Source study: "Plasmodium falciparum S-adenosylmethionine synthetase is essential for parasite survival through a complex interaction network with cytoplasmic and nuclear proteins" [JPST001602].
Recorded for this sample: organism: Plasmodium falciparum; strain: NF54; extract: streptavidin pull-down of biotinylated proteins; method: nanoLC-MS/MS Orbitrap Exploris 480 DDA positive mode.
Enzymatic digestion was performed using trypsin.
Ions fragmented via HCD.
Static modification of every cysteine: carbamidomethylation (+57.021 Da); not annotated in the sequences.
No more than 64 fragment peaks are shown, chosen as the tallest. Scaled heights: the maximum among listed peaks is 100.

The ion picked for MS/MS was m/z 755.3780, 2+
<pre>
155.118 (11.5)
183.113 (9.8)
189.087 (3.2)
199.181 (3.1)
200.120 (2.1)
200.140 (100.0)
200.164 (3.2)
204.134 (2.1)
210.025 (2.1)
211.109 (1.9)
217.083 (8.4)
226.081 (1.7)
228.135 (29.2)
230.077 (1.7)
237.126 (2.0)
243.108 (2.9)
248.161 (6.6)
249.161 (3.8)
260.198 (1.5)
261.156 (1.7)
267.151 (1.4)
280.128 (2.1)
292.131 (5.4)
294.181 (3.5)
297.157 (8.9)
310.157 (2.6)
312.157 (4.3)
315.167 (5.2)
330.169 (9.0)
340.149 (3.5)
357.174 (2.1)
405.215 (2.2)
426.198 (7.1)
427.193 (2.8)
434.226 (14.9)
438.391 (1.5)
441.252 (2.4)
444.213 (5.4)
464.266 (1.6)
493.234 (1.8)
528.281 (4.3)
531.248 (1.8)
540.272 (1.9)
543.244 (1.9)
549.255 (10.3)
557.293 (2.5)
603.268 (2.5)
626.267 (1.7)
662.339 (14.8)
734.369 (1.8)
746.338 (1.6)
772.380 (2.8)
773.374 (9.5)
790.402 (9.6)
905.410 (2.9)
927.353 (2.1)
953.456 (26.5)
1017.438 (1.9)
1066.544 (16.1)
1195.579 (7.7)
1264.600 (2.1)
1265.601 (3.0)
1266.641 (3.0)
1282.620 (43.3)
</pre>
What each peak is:
| m/z | ion |
|---|---|
| 248.161 | y2 +TK |
| 434.226 | y4 +GE |
| 549.255 | y5 +D |
| 662.339 | y6 +L |
| 790.402 | y7 +Q |
| 953.456 | y8 +Y |
| 1066.544 | y9 +L |
| 1195.579 | y10 +E |
| 1282.620 | y11 +S |
| 228.135 | b2 +NI |
| 315.167 | b3 +S |
| 444.213 | b4 +E |
| 557.293 | b5 +L |
| 531.248 | y5-H2O |
| 772.380 | y7-H2O |
| 773.374 | y7-NH3 |
| 1264.600 | y11-H2O |
| 1265.601 | y11-NH3 |
| 211.109 | b2-NH3 |
| 297.157 | b3-H2O |
| 426.198 | b4-H2O |
| 540.272 | b5-NH3 |
| 200.140 | a2 |
| 189.087 | internal SE-CO |
| 217.083 | internal SE |
| 292.131 | internal YQ |
| 312.157 | internal ISE-H2O |
| 330.169 | internal ISE |
| 405.215 | internal LYQ |
| 493.234 | internal SELY |
Best match: NISELYQLDGETK [0.99]
Elemental formula: C65H104N16O25 | Monoisotopic mass: 1508.7359 Da | Precursor mass error: +3.7 ppm | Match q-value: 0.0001 | Observed mass: 1508.741 Da